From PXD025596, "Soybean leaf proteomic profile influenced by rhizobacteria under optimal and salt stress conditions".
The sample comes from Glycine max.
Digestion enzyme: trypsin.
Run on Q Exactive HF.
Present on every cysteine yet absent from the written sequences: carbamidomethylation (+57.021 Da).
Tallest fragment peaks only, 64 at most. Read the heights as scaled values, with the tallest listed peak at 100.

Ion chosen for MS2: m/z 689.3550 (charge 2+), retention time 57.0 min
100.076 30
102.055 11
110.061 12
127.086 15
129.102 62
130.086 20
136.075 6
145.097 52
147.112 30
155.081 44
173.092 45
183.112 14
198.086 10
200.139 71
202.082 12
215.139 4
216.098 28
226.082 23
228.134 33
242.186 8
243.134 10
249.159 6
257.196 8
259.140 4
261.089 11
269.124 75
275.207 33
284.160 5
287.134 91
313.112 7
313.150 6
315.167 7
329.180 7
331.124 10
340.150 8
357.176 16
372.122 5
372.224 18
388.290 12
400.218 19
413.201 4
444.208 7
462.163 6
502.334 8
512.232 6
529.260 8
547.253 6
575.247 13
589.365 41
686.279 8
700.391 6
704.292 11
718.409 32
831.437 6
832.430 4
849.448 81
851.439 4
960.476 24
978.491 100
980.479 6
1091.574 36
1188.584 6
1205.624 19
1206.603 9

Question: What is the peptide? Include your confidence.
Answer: ATNLEMESNLKK
Confidence in the match: confident

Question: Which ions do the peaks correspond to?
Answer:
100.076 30 ?
102.055 11 imm E
110.061 12 ?
127.086 15 ?
129.102 62 y1-H2O
130.086 20 y1-NH3
136.075 6 ?
145.097 52 a2
147.112 30 y1
155.081 44 b2-H2O
173.092 45 b2
183.112 14 ?
198.086 10 internal TN-H2O
200.139 71 internal NL-CO
202.082 12 internal SN
215.139 4 internal LE-CO
216.098 28 internal TN
226.082 23 ?
228.134 33 internal NL
242.186 8 internal LK
243.134 10 internal LE
249.159 6 ?
257.196 8 y2-H2O
259.140 4 a3
261.089 11 internal EM
269.124 75 b3-H2O
275.207 33 y2
284.160 5 ?
287.134 91 b3
313.112 7 internal ESN-H2O
313.150 6 ?
315.167 7 internal SNL
329.180 7 internal TNL
331.124 10 internal ESN
340.150 8 ?
357.176 16 internal NLE
372.122 5 ?
372.224 18 a4
388.290 12 y3
400.218 19 b4
413.201 4 ?
444.208 7 internal ESNL
462.163 6 internal MESN
502.334 8 y4
512.232 6 b5-NH3
529.260 8 b5
547.253 6 ?
575.247 13 ?
589.365 41 y5
686.279 8 ?
700.391 6 y6-H2O
704.292 11 ?
718.409 32 y6
831.437 6 y7-H2O
832.430 4 ?
849.448 81 y7
851.439 4 ?
960.476 24 y8-H2O
978.491 100 y8
980.479 6 ?
1091.574 36 y9
1188.584 6 y10-NH3
1205.624 19 y10
1206.603 9 ?

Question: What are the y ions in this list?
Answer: y1, y2, y3, y4, y5, y6, y7, y8, y9 and y10.

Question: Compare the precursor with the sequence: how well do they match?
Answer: m/z (calc) = 689.3558; error = -1.1 ppm.